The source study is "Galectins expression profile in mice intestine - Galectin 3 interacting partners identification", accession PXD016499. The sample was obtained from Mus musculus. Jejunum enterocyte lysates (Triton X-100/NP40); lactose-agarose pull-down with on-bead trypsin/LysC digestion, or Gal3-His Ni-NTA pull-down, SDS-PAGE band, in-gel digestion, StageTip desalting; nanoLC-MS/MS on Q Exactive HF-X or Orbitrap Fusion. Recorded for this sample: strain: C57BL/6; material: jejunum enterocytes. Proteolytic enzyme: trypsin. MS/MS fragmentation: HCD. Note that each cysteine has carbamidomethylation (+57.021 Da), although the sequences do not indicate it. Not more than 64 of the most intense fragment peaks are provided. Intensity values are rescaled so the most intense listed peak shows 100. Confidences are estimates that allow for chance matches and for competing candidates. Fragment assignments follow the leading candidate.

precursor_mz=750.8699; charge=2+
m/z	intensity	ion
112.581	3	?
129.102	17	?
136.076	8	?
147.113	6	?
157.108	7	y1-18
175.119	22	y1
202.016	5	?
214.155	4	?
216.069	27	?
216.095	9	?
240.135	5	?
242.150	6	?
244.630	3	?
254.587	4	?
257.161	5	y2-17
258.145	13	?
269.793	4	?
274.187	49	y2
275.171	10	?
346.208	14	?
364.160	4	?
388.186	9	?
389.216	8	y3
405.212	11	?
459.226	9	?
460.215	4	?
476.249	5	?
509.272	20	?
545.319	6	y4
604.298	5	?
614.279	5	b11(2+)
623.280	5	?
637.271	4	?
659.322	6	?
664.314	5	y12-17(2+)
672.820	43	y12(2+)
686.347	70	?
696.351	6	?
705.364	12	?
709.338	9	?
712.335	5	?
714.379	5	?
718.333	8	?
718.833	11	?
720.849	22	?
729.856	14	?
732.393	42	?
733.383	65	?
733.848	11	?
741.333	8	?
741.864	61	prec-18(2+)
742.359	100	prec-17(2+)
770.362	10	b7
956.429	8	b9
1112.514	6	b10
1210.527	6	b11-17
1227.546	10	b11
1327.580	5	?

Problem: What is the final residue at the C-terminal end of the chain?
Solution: R = arginine.

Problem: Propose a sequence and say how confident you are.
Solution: RLGCGPEGERDVR - 0.99

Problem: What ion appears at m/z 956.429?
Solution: Assignment for m/z 956.429: b9, i.e. the first 9 residues (RLGCGPEGE), charge 1+.

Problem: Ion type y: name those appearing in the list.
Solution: y1, y2, y3, y4 and y12.

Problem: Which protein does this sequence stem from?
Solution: Protein kinase C alpha type (Prkca, P20444), residues 580 to 592.

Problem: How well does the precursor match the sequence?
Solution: theoretical_mz=750.8704; error=-0.7 ppm.